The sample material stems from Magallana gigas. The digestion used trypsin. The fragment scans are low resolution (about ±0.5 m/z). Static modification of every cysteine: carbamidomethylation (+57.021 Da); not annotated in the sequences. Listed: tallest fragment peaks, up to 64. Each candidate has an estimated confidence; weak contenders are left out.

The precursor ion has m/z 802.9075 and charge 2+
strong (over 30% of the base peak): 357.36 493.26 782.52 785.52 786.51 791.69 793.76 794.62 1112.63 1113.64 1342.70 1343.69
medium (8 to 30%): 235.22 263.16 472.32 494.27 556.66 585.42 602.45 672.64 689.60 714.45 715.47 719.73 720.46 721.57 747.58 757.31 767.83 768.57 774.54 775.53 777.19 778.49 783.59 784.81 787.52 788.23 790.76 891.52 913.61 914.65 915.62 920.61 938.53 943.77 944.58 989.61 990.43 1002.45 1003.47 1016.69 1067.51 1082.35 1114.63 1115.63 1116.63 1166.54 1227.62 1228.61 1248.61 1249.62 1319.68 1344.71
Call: YVDDPTISEIDPLK (99%)
Modified residues: none | Molecular formula: C72H113N15O26 | Calculated mass: 1603.7981 Da | Backbone bonds with an ion: 8 of 13 | Precursor neutral mass: 1603.800 Da
Explained peaks: 1112.63: y10 | 1342.70: y12 | 1113.64: y10 isotope | 793.76: precursor-18^2+ | 1343.69: y12 isotope | 493.26: b4 | 786.51: b7-18 | 357.36: y3 | 914.65: y8 | 472.32: y4 | 1227.62: y11 | 1248.61: b11 | 585.42: y5 | 891.52: b8 | 915.62: y8 isotope | 263.16: b2 | 714.45: y6 | 1002.45: b9-18 | 1228.61: y11 isotope | 235.22: a2 | 787.52: b7-18 isotope | 1249.62: b11 isotope | 494.27: b4 isotope